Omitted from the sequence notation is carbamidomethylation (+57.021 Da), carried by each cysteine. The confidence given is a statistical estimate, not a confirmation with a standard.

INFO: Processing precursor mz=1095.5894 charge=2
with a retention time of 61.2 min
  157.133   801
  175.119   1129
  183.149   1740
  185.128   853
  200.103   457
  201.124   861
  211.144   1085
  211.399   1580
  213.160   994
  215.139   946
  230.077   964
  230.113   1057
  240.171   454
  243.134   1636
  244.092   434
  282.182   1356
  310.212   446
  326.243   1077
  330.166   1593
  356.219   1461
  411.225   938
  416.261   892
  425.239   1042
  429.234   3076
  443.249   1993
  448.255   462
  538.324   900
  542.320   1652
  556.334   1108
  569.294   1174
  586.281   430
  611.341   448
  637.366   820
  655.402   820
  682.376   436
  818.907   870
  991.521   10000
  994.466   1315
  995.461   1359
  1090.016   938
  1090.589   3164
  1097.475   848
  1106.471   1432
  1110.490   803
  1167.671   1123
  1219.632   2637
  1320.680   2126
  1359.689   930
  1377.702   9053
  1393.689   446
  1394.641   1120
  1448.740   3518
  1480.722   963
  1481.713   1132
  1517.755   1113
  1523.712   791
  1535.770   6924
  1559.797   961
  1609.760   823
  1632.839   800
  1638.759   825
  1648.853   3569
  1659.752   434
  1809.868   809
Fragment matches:
* 991.521 = y(8)
* 1377.702 = y(12)
* 1535.770 = y(14)
* 1648.853 = y(15)
* 1448.740 = y(13)
* 1090.589 = y(9)
* 429.234 = b(4)
* 1219.632 = y(10)
* 1320.680 = y(11)
* 443.249 = SLEI internal
* 542.320 = b(5)
* 243.134 = LE internal
* 330.166 = SLE internal
* 356.219 = LEI internal
* 282.182 = b(3)-H2O
* 175.119 = y(1)
* 1517.755 = y(14)-H2O
* 230.113 = AGT internal
* 215.139 = TL internal
* 411.225 = b(4)-H2O
* 1359.689 = y(12)-H2O
* 201.124 = SL internal
* 637.366 = y(5)
* 655.402 = b(6)
Possible identities:
- VSLEILSAGTEVPQEFTLTR [99%]
Modified residues: none | Molecular formula: C97H160N24O33 | Matched intensity: 64% | Bond coverage: 11 of 19 | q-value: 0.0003 | Observed mass: 2189.164 Da | Residues whose order the peaks leave open: V1-E4, P13-E15, F16-T19

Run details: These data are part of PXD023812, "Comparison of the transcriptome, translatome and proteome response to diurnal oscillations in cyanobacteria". The analysed material came from Synechocystis sp. PCC 6803 substr. GT-I. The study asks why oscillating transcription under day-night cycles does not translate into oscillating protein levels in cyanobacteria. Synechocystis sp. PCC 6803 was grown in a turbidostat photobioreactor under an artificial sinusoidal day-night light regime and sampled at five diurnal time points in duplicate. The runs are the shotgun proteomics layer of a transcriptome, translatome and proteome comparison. Digestion was done with trypsin. The measurements used Q Exactive HF as the mass spectrometer and HCD for fragmentation.